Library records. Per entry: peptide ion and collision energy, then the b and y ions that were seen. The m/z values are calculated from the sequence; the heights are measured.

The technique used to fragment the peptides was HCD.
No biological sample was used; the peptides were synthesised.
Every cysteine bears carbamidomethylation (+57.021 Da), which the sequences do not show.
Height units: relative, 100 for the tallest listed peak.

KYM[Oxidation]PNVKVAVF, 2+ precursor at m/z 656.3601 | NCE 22
166.086	6	y1
265.155	12	y2
292.166	4	b2
336.192	4	y3
435.260	4	y4
439.201	40	b3
488.768	25	b8++
510.781	5	y9++
524.286	40	b9++
563.355	5	y5
573.821	100	b10++
592.313	6	y10++
650.297	3	b5
749.365	35	b6
873.519	20	y8
877.460	9	b7
976.528	9	b8
1020.555	5	y9
1047.566	8	b9
1146.634	1	b10
1183.618	6	y10

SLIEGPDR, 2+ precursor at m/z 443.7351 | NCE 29
175.119	16	y1
201.123	42	b2
287.135	1	y5++
290.146	1	y2
314.207	7	b3
343.677	5	y6++
387.199	7	y3
443.250	2	b4
444.220	100	y4
573.263	76	y5
686.347	71	y6
799.431	1	y7

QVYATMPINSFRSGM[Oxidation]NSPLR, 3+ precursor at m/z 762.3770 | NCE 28
175.119	38	y1
228.134	23	b2
391.198	10	b3
634.314	3	y11++
733.366	3	y6
748.372	6	b13++
796.404	100	y14++
861.924	32	y15++
877.420	4	y8
912.448	53	y16++
947.967	34	y17++
1029.498	75	y18++

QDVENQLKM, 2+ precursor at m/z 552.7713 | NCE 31
150.058	28	y1
244.093	42	b2
278.153	100	y2
317.173	1	y5++
343.161	16	b3
381.694	2	y6++
391.237	25	y3
431.229	4	y7++
472.204	4	b4
478.246	11	b8++
519.296	13	y4
586.247	12	b5
633.339	49	y5
714.305	5	b6
762.381	57	y6
827.389	5	b7
861.450	31	y7
955.484	1	b8
976.477	16	y8

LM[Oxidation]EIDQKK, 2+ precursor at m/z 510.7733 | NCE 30
147.113	24	y1
261.127	32	b2
275.208	9	y2
390.169	19	b3
403.266	15	y3
454.231	53	y7++
503.253	5	b4
518.293	18	y4
618.280	5	b5
631.377	25	y5
760.420	100	y6
907.455	19	y7

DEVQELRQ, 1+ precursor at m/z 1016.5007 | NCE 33
147.076	14	y1
245.077	46	b2
303.178	13	y2
344.145	33	b3
416.262	73	y3
472.204	26	b4
545.304	8	y4
601.246	47	b5
673.363	6	y5
714.330	8	b6
772.431	56	y6
870.432	42	b7
901.474	100	y7

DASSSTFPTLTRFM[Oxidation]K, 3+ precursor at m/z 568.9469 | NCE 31
147.113	9	y1
187.071	58	b2
274.103	12	b3
441.217	5	y3
456.752	3	y7++
505.279	100	y8++
578.813	33	y9++
597.318	7	y4
629.337	17	y10++
672.853	31	y11++
698.365	17	y5
716.369	27	y12++
759.885	44	y13++
811.449	10	y6
912.497	14	y7
1009.550	99	y8
1156.618	8	y9

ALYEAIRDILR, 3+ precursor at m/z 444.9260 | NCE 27
175.119	2	y1
185.128	5	b2
288.203	1	y2
336.711	1	y5++
348.192	1	b3
393.253	1	y6++
401.287	3	y3
428.772	7	y7++
477.234	1	b4
493.293	14	y8++
516.314	1	y4
574.825	100	y9++
579.830	1	b10++
631.367	10	y10++